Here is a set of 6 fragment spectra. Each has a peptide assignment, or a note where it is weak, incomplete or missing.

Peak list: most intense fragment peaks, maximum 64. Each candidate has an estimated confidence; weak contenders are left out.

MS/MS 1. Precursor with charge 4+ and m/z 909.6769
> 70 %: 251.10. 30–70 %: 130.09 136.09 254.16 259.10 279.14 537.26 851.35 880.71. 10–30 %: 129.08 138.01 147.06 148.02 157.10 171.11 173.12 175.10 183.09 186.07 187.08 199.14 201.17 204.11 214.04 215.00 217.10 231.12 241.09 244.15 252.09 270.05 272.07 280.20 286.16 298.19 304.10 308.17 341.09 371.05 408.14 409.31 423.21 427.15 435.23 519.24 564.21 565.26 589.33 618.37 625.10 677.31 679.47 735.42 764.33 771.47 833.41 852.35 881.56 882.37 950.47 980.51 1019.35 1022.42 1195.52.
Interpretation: no confident match

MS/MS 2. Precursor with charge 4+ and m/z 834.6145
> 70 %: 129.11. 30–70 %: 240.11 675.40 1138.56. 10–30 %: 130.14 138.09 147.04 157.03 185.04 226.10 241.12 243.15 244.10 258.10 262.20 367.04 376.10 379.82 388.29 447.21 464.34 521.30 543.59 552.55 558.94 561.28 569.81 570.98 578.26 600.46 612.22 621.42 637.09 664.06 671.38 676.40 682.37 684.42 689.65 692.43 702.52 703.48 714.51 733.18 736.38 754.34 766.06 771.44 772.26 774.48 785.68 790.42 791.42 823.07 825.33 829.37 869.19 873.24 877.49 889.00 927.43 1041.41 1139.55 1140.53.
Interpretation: no confident match

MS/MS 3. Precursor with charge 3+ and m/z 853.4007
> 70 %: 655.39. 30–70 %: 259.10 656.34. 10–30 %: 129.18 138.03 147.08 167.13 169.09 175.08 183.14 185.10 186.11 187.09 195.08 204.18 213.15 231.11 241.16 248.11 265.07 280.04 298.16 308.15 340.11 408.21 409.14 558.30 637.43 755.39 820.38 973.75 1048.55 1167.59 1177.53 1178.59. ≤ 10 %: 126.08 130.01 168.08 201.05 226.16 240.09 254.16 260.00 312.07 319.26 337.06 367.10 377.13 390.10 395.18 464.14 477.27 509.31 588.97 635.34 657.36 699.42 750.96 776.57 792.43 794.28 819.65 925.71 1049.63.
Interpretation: unknown

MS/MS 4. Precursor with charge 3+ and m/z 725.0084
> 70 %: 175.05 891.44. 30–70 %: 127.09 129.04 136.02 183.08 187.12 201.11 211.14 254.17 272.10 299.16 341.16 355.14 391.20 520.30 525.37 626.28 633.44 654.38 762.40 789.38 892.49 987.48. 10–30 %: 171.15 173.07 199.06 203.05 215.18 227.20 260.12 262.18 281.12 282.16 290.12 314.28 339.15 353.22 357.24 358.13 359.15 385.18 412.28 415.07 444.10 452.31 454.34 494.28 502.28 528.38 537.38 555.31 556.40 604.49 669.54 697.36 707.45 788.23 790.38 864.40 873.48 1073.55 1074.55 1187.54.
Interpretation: AMSIASILTNT[Phospho]VEELEESR
Match probability: 75%
Next best: AMSIASILT[Phospho]NTVEELEESR (15%); AMS[Phospho]IASILTNTVEELEESR (5%)
Species: Mus musculus
Labelled peaks (first sequence):
- y7, 891.44
- y1, 175.05
- b3-H2O, 272.10
- y5, 633.44
- y7 iso1, 892.49
- y6, 762.40
- y3, 391.20
- y4, 520.30
- y9-H3PO4, 1073.55
- b3, 290.12
- b2, 203.05
- y2, 262.18
- b13-H2O^2, 697.36
- b4-H2O, 385.18
- y9-H3PO4 iso1, 1074.55
- y7-H2O, 873.48
- y10-H3PO4, 1187.54
- y9-H3PO4^2, 537.38

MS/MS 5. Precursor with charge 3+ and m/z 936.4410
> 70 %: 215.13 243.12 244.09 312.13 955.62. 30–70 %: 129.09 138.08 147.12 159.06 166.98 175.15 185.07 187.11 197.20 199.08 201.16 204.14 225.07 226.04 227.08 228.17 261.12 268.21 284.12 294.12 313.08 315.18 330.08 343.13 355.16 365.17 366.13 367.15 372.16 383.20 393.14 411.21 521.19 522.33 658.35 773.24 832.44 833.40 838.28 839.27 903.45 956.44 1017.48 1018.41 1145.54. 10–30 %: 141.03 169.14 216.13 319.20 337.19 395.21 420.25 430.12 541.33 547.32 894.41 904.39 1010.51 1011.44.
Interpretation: none found

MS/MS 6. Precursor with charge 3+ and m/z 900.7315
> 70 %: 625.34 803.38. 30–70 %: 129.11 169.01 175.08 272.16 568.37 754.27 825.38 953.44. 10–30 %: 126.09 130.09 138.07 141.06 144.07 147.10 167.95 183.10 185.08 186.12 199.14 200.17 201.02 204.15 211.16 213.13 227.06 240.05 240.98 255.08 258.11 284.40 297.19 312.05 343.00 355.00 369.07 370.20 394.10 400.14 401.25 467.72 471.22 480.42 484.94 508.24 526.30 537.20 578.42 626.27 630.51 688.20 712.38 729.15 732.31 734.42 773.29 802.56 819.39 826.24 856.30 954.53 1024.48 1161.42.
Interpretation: LPAPAKPEQDS[Phospho]DSDSEGAAEGPAGAPR
Match probability: 35%
Next best: LPAPAKPEQDSDSDS[Phospho]EGAAEGPAGAPR (35%); LPAPAKPEQDSDS[Phospho]DSEGAAEGPAGAPR (30%)
Species: Mus musculus
Labelled peaks (first sequence):
- y7, 625.34
- y8, 754.27
- y1, 175.08
- y9, 825.38
- y6, 568.37
- y11, 953.44
- y2, 272.16
- b2, 211.16
- a2, 183.10
- y4, 400.14
- y9 iso1, 826.24
- y23^2, 1161.42
- y11 iso1, 954.53
- y5, 471.22
- b6, 578.42
- y7 iso1, 626.27
- y2-NH3, 255.08

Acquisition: The sample material stems from Mus musculus. The instrument used was Orbitrap Fusion Lumos. Fragment m/z values are accurate only to about 0.5.